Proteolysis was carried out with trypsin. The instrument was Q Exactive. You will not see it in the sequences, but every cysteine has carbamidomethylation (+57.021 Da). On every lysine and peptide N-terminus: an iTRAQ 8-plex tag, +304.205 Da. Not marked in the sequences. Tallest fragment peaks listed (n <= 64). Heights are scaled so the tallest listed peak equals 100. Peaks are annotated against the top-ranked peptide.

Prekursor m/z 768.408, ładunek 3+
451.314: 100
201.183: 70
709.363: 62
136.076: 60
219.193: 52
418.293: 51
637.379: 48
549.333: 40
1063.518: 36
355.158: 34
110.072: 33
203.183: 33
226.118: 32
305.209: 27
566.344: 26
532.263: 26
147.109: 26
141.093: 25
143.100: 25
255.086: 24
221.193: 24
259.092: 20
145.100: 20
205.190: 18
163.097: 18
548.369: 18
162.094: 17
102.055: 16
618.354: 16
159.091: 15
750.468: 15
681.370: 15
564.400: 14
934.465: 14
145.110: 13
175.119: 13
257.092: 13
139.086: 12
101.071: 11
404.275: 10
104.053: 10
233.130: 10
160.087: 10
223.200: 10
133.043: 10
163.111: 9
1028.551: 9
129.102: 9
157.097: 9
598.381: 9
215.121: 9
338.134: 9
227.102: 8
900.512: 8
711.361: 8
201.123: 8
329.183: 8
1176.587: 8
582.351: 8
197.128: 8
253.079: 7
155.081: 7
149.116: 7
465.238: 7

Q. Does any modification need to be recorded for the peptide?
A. No, there is none to report.

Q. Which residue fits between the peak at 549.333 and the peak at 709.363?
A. The gap equals 160.030 and corresponds to cysteine (C) with carbamidomethylation, which has a residue mass of 160.031.

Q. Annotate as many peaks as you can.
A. 451.314 is y(1), 566.344 is y(2), 637.379 is y(3), 750.468 is y(4), 1028.551 is y(6), 418.293 is b(1), 549.333 is b(2), 709.363 is b(3), 934.465 is b(5), 1063.518 is b(6), 1176.587 is b(7), 681.370 is a(3), 355.158 is int. PQE, 101.071 is imm Q, 102.055 is imm E, 104.053 is imm M, 133.043 is imm C(cam), 136.076 is imm Y, 305.209 is intact tag

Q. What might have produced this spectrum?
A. LMCPQEIVDYIADK, 99%

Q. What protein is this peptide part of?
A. Acyl carrier protein, mitochondrial (NDUFAB1, O14561), residues 138 to 151.

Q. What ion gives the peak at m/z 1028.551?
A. m/z: 1028.551 | Ion: y(6) | Description: the last 6 residues (DYIADK), charge 1+

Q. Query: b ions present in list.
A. b1, b2, b3, b5, b6 and b7.